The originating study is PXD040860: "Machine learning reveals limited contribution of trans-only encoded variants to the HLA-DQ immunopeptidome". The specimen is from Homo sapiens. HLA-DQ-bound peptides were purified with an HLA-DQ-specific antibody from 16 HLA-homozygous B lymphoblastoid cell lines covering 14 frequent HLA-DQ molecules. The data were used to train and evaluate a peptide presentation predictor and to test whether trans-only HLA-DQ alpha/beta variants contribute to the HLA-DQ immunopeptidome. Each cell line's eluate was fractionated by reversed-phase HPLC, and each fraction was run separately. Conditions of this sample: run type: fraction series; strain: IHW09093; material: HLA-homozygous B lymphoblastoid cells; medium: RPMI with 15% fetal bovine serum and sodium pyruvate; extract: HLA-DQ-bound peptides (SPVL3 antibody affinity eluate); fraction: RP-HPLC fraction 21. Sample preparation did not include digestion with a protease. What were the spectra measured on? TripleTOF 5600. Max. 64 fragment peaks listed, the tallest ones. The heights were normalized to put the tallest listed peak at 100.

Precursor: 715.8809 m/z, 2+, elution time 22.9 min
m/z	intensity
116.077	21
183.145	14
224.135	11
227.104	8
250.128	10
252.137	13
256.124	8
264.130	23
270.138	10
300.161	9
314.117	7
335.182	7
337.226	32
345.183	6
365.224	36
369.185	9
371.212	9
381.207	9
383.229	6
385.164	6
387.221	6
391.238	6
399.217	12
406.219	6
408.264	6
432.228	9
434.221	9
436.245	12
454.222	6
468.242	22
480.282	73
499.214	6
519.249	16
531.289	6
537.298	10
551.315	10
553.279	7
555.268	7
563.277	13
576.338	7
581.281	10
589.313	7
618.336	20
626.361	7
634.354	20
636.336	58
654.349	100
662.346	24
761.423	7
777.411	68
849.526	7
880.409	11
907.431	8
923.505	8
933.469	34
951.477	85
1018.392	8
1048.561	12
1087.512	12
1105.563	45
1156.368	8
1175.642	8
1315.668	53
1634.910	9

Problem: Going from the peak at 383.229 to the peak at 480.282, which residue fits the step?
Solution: The match is proline (P): gap 97.053, residue mass 97.053.

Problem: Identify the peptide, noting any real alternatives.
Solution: SPAPTTVPEAPGPLP (almost certain, 99%)

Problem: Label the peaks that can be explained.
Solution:
- int. PE, 227.104
- int. PGP, 252.137
- b3, 256.124
- b4-H2O, 335.182
- y4, 383.229
- int. PTTV, 399.217
- b5, 454.222
- int. PAPTT, 468.242
- y5, 480.282
- y6, 551.315
- b6, 555.268
- b7-H2O, 636.336
- b7, 654.349
- y7-H2O, 662.346
- y8, 777.411
- b9, 880.409
- b10-H2O, 933.469
- b10, 951.477
- b11, 1048.561
- b12-H2O, 1087.512
- b12, 1105.563
- y12, 1175.642
- b14, 1315.668

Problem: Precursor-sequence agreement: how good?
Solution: +1.4 ppm, based on a calculated m/z of 715.8799.

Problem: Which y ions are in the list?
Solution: y4, y5, y6, y8 and y12.

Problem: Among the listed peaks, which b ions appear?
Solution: b3, b5, b6, b7, b9, b10, b11, b12 and b14.